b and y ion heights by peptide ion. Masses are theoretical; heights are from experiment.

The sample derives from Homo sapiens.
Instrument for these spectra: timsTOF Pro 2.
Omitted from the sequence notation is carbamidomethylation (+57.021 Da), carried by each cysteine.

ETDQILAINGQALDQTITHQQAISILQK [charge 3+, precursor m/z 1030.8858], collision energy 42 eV
388.255 <490> (y3+)
474.183 <1000> (b4+)
587.267 <340> (b5+)
588.372 <585> (y5+)
690.404 <910> (y12++)
700.351 <435> (b6+)
701.456 <345> (y6+)
740.928 <515> (y13++)
771.388 <585> (b7+)
862.471 <490> (y15++)
884.472 <750> (b8+)
919.013 <330> (y16++)
954.531 <510> (y17++)
1047.071 <445> (y19++)
1104.093 <980> (y20++)
1160.635 <360> (y21++)
1165.669 <240> (y10+)
1196.153 <580> (y22++)
1252.695 <365> (y23++)
1254.632 <180> (b12+)
1266.716 <295> (y11+)
1309.237 <465> (y24++)
1367.717 <415> (b13+)

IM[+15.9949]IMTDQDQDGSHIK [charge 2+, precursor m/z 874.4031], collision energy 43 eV
374.211 <1000> (b3+)
397.256 <694> (y3+)
541.309 <624> (y5+)
656.336 <559> (y6+)
721.326 <670> (b6+)
899.422 <553> (y8+)
964.411 <688> (b8+)
1027.480 <571> (y9+)
1142.507 <553> (y10+)
1243.555 <365> (y11+)
1374.595 <400> (y12+)
1487.679 <53> (y13+)

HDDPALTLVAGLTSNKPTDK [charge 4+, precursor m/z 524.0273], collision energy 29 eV
294.671 <668> (y5++)
368.120 <258> (b3+)
445.733 <384> (y8++)
460.240 <251> (y4+)
465.173 <351> (b4+)
481.751 <402> (b9++)
530.785 <461> (y10++)
536.210 <232> (b5+)
566.304 <428> (y11++)
588.335 <1000> (y5+)
615.838 <107> (y12++)
649.294 <155> (b6+)
672.380 <505> (y13++)
702.378 <33> (y6+)
750.342 <196> (b7+)
789.410 <351> (y7+)
863.426 <398> (b8+)
890.458 <683> (y8+)
1060.563 <255> (y10+)
1131.600 <328> (y11+)

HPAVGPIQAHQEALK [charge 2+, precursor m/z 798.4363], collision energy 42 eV
460.277 <781> (y4+)
462.246 <730> (b5+)
588.335 <1000> (y5+)
725.394 <723> (y6+)
796.431 <496> (y7+)
800.441 <533> (b8+)
871.478 <503> (b9+)
1134.627 <701> (y10+)
1191.648 <503> (y11+)
1361.754 <248> (y13+)